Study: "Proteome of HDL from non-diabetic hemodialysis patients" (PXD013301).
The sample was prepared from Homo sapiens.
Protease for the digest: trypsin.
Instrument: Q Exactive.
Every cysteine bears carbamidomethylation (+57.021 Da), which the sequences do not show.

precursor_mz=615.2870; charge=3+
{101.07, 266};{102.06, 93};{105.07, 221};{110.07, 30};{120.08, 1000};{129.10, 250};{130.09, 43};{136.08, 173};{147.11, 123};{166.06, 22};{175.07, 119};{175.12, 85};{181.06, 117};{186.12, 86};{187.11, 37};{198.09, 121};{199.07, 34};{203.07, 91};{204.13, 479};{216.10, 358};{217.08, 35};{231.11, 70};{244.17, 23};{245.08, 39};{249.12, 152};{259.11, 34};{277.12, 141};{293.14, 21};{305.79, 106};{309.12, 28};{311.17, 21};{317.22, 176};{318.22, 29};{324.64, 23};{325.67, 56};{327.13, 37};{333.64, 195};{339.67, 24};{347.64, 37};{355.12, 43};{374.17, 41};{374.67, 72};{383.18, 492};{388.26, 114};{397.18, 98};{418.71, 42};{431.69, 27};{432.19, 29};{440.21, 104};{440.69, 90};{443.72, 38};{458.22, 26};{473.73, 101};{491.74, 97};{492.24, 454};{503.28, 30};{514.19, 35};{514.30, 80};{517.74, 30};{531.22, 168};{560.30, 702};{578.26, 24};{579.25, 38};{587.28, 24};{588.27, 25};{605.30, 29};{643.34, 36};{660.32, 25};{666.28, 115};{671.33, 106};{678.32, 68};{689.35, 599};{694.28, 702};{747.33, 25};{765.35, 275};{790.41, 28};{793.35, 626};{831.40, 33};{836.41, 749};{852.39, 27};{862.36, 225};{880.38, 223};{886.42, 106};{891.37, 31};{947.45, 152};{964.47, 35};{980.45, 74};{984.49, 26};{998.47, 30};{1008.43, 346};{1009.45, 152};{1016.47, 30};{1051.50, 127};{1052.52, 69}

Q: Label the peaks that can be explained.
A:
147.11  y1
204.13  y2
317.22  y3
388.26  y4
503.28  y5
560.30  y6
689.35  y7
836.41  y8
418.71  y8++
964.47  y9
1051.50  y10
203.07  b2
531.22  b5
694.28  b6
347.64  b6++
793.35  b7
397.18  b7++
880.38  b8
440.69  b8++
1008.43  b9
578.26  b10++
129.10  y1-H2O
130.09  y1-NH3
186.12  y2-H2O
187.11  y2-NH3
671.33  y7-H2O
947.45  y9-NH3
473.73  y9-H2O++
517.74  y10-NH3++
514.19  b5-NH3
862.36  b8-H2O
431.69  b8-H2O++
175.07  a2
666.28  a6
765.35  a7
852.39  a8
198.09  SQ-H2O internal
216.10  SQ internal
249.12  FE-CO internal
259.11  FE-H2O internal
277.12  FE internal
101.07  imm(Q)
102.06  imm(E)
120.08  imm(F)
136.08  imm(Y)
432.19  b8-H2O++ isotope

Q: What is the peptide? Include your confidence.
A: DSGRDYVSQFEGS[Formyl]ALGK (0.90)

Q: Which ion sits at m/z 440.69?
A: m/z 440.69 is due to b8++, that is, the first 8 residues (DSGRDYVS), charge 2+.